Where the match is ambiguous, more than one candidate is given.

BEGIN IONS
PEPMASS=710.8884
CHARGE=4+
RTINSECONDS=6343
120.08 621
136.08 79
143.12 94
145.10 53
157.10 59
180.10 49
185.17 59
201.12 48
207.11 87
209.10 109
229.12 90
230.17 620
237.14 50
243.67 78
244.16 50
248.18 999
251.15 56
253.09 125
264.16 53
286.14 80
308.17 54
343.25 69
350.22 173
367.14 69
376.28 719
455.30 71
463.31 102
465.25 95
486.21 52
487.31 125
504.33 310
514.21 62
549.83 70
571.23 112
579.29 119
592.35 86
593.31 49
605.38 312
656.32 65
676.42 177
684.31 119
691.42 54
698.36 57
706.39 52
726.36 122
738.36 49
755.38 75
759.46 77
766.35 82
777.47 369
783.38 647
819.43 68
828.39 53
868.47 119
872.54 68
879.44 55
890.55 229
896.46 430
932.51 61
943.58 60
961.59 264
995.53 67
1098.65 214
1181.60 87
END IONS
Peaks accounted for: immonium F (120.08) | a2 (185.17) | internal TV (201.12) | internal HA (209.10) | internal VE (229.12) | whole tag (230.17) | internal VH (237.14) | y2-17^2 (244.16) | internal IH (251.15) | internal HD (253.09) | internal VEG (286.14) | internal VHA (308.17) | b3 (350.22) | internal HDN (367.14) | y1 (376.28) | b4 (465.25) | y2-17 (487.31) | y2 (504.33) | internal HDNF (514.21) | y8^2 (549.83) | b5 (579.29) | y3 (605.38) | y4 (676.42) | a6 (698.36) | parent-18^4 (706.39) | b6 (726.36) | a7 (755.38) | y5-18 (759.46) | b7-17 (766.35) | y5 (777.47) | b7 (783.38) | a8 (868.47) | y6-18 (872.54) | b8-17 (879.44) | y6 (890.55) | b8 (896.46) | y7-18 (943.58) | y7 (961.59) | b9 (995.53) | y8 (1098.65) | b11 (1181.60)
Proposed sequence: VIHDNFGIVEGLM[Oxidation]TTVHAITATQK[TMT6plex]
Assignment confidence: very high, 99%
Elemental formula: C123[13C]4H207N32[15N]O38S
Precursor error: +4.9 ppm
Share of listed intensity explained: 74%
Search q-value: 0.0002
Observed mass: 2839.524 Da
Order taken from the database: V1-H3, E10-G11, L12-V16

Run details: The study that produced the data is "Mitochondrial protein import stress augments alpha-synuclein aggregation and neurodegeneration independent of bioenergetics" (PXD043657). Sample species: Mus musculus. Recorded for this sample: material: spinal cord, Triton X-100 insoluble fraction; extract: 0.5% Triton X-100 insoluble fraction. The protease used was trypsin. Measurements were performed with Orbitrap Fusion Lumos as the instrument.